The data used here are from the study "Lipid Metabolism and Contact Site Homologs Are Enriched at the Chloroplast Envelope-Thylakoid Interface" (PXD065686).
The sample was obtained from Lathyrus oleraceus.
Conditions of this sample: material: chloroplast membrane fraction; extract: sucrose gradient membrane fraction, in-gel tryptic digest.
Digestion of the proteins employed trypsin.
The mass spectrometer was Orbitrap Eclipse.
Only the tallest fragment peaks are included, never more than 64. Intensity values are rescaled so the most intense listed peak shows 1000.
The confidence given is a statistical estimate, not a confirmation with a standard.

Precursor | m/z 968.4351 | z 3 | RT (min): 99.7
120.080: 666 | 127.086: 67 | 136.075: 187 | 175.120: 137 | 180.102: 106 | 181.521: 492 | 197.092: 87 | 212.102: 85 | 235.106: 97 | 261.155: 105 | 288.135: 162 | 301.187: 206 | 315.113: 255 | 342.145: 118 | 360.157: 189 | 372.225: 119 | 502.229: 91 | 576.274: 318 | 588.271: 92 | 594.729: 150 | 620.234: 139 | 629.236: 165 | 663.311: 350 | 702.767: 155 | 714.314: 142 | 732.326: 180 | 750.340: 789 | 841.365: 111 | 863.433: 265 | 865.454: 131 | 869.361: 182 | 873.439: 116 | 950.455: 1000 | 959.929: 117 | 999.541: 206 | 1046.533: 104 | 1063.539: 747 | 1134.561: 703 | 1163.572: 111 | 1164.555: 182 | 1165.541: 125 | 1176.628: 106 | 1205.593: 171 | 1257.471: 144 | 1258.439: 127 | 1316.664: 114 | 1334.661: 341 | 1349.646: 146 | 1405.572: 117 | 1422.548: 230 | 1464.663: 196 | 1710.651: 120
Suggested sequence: GPC[+57.0215]PNC[+57.0215]GTENTSFFGTILSISSGGSNNK
Match confidence: high, 90%
PTMs: carbamidomethylation on C3 and carbamidomethylation on C6
Precursor error: -0.9 ppm
Share of listed intensity explained: 49%
Bonds covered: 10 of 27
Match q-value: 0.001
From protein: PGR5-like protein 1A (KIW84_042086, A0A9D4XBN5)
Location: 303-330
Taxon: Pisum sativum
Order taken from the database: G1-C3, P4-F13, F14-T16, G23-N26, N27-K28
Fragment assignments: 120.080 = imm. F, 127.086 = a2, 212.102 = internal PN, 261.155 = y2, 315.113 = b3, 502.229 = y5-NH3, 576.274 = y6, 663.311 = y7, 732.326 = y8-H2O, 750.340 = y8, 863.433 = y9, 950.455 = y10, 1063.539 = y11, 1176.628 = y12, 1257.471 = b12-H2O, 1258.439 = b12-NH3, 1422.548 = b13, 1710.651 = b16-NH3